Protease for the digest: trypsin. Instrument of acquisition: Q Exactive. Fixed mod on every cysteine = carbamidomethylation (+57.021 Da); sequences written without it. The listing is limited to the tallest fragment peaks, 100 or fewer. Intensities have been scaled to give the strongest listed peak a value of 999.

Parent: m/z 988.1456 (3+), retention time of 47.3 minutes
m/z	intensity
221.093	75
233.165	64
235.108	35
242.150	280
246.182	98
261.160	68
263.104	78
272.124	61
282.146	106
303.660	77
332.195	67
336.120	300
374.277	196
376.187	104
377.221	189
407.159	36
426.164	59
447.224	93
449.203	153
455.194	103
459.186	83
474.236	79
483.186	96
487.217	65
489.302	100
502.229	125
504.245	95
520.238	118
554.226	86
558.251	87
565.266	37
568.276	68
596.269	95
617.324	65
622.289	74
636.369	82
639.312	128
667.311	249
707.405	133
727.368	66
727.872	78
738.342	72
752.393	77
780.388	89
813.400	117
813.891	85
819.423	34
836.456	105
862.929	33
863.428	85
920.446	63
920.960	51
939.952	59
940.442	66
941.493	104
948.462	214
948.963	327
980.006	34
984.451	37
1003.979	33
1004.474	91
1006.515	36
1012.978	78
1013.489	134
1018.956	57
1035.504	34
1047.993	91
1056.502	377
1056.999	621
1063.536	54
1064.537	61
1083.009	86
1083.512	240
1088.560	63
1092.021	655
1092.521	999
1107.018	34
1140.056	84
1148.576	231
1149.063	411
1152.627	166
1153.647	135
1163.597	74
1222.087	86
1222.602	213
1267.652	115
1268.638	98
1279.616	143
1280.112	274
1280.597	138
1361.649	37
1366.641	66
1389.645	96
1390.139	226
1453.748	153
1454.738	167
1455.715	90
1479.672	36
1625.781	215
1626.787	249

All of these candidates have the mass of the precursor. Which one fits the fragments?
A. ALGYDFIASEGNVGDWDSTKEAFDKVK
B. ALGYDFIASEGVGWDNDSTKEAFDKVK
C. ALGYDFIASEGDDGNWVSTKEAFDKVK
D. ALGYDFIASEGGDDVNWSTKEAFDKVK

Candidate A: ALGYDFIASEGNVGDWDSTKEAFDKVK. The b and y ion matches total 25 for A, 21 for B, 19 for C and 19 for D.

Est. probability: 99%
Ions assigned: 242.150 -> b3 | 246.182 -> y2 | 336.120 -> int GYD | 374.277 -> y3 | 376.187 -> int DFI | 426.164 -> int YDF | 447.224 -> int DFIA | 449.203 -> int LGYD | 483.186 -> int GYDF | 489.302 -> y4 | 502.229 -> b5-H2O | 520.238 -> b5 | 636.369 -> y5 | 639.312 -> a6 | 667.311 -> b6 | 707.405 -> y6 | 727.368 -> y12^2+ | 727.872 -> y12^2+ isotope | 752.393 -> a7 | 780.388 -> b7 | 813.400 -> y14^2+ | 819.423 -> y7-NH3 | 836.456 -> y7 | 862.929 -> y15^2+ | 920.446 -> b9-H2O | 939.952 -> y17-NH3^2+ | 948.462 -> y17^2+ | 948.963 -> y17^2+ isotope | 1003.979 -> y18-H2O^2+ | 1004.474 -> y18-NH3^2+ | 1012.978 -> y18^2+ | 1047.993 -> y19-NH3^2+ | 1056.502 -> y19^2+ | 1056.999 -> y19^2+ isotope | 1083.009 -> y20-H2O^2+ | 1083.512 -> y20-NH3^2+ | 1092.021 -> y20^2+ | 1092.521 -> y20^2+ isotope | 1140.056 -> y21-NH3^2+ | 1148.576 -> y21^2+ | 1152.627 -> y10 | 1222.087 -> y22^2+ | 1267.652 -> y11 | 1279.616 -> y23^2+ | 1280.112 -> y23^2+ isotope | 1389.645 -> y25^2+ | 1390.139 -> y25^2+ isotope | 1453.748 -> y12 | 1625.781 -> y14 | 1626.787 -> y14 isotope
Likely also present: AAELSNGAVVGADLFEVGQK, 2+, precursor 988.01. Ions: 272.124 -> b3 | 332.195 -> y3 | 1006.515 -> y9 | 1063.536 -> y10